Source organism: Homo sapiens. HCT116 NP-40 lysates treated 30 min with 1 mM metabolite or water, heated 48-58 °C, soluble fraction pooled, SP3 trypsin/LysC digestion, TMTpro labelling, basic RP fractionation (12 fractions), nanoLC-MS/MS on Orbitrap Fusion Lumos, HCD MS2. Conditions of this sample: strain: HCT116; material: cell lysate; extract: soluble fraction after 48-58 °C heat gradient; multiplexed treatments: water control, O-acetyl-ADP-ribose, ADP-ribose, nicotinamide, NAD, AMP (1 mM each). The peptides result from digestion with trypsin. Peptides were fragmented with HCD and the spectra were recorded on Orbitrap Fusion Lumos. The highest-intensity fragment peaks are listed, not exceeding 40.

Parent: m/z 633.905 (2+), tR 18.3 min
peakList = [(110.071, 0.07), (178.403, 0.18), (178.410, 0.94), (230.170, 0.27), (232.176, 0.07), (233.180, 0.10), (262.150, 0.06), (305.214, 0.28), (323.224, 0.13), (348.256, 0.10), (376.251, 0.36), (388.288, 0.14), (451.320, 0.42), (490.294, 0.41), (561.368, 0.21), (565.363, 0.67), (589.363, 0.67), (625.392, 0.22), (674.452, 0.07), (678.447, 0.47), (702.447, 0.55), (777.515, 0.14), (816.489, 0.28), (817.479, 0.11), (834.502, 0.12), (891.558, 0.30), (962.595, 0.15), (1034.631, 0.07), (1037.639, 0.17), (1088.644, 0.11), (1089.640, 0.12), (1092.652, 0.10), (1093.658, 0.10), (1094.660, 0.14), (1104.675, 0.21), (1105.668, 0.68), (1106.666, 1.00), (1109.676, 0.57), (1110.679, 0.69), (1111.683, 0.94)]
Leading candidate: (+304.21)-AGGVLNK(+304.21)
Match confidence: 0.98
Mods: a TMTpro tag on the N-terminus and a TMTpro tag on K7
Elemental formula: C44[13C]14H101N11[15N]4O15
Monoisotopic mass: 1265.7953 Da
Precursor neutral mass: 1265.795 Da
Labelled peaks: 451.32 y1 | 565.36 y2 | 678.45 y3 | 777.52 y4 | 891.56 y6 | 376.25 b1 | 490.29 b3 | 589.36 b4 | 702.45 b5 | 816.49 b6 | 348.26 a1 | 561.37 a4 | 674.45 a5 | 625.39 prec-NH3 2+ | 305.21 intact tag